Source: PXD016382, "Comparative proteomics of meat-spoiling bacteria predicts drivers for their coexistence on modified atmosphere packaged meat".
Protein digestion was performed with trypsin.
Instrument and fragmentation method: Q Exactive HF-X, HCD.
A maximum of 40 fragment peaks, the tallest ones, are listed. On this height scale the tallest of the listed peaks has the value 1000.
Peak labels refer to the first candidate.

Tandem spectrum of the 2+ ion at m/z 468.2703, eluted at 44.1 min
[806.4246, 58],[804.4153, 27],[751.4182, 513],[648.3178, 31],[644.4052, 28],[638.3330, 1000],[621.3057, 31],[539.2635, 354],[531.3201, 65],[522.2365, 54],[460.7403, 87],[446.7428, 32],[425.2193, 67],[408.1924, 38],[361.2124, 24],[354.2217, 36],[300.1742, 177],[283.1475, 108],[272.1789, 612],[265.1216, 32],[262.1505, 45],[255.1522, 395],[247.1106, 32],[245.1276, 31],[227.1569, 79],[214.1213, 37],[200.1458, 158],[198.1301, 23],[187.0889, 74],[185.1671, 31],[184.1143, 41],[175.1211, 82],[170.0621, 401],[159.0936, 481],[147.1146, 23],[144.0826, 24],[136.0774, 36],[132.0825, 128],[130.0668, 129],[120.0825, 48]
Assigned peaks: no ion series assigned
Call: no confident match